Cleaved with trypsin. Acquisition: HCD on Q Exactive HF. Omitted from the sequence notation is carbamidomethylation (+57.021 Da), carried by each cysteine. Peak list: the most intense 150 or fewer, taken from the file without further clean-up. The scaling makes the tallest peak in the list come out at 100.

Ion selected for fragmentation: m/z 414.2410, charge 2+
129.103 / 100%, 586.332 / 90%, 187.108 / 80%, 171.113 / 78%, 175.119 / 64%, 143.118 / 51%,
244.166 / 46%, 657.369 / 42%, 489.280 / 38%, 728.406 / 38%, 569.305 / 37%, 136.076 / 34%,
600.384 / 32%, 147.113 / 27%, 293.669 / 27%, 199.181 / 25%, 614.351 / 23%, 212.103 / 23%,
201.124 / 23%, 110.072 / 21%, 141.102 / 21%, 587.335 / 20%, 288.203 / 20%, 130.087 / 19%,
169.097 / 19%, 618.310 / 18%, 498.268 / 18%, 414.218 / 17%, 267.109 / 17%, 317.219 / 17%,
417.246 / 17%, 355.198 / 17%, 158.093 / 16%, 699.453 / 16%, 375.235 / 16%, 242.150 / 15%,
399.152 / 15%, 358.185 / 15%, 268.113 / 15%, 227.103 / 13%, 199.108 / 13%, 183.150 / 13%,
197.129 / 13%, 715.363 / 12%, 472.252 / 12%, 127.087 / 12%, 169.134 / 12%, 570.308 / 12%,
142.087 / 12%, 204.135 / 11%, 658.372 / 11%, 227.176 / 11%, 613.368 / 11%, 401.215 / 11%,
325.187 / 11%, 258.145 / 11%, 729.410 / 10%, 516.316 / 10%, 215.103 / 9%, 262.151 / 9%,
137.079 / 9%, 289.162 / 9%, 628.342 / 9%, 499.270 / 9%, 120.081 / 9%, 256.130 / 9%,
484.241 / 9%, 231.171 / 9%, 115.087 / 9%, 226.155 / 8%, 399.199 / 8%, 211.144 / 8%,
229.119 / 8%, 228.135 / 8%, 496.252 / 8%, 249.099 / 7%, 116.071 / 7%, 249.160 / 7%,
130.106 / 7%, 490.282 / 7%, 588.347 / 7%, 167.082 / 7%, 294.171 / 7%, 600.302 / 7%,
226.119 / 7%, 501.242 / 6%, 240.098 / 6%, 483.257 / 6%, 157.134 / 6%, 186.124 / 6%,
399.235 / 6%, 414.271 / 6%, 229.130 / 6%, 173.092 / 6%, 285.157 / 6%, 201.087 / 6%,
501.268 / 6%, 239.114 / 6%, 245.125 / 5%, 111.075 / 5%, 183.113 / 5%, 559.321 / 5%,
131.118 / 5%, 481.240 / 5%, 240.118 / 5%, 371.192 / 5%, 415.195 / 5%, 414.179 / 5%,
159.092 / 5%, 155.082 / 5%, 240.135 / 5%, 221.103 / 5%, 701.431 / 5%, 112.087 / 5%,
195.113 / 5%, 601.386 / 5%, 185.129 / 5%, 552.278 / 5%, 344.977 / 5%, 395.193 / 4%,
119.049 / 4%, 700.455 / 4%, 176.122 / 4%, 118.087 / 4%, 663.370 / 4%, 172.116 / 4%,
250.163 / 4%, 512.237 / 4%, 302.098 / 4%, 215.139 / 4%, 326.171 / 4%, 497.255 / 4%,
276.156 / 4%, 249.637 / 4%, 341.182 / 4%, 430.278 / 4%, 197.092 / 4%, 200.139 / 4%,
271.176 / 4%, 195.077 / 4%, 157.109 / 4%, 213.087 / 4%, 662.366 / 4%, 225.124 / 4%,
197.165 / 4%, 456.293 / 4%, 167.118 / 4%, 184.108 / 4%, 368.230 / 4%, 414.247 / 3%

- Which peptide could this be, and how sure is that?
  VAAPNLSR
Probability: 99%
Could also be: none in contention

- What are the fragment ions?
  112.087 imm R-NH3; 143.118 a2; 157.109 y1-H2O; 158.093 y1-NH3; 171.113 b2; 172.116 b2 13C; 175.119 y1; 176.122 y1 13C; 240.135 int. AAP; 242.150 b3; 245.125 y2-NH3; 262.151 y2; 285.157 y5-NH3^2; 293.669 y5^2; 294.171 y5^2 13C; 325.187 int. PNL; 375.235 y3; 472.252 y4-NH3; 489.280 y4; 490.282 y4 13C; 569.305 y5-NH3; 570.308 y5-NH3 13C; 586.332 y5; 587.335 y5 13C; 657.369 y6; 658.372 y6 13C; 728.406 y7; 729.410 y7 13C

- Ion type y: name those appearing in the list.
  y1, y2, y3, y4, y5, y6 and y7.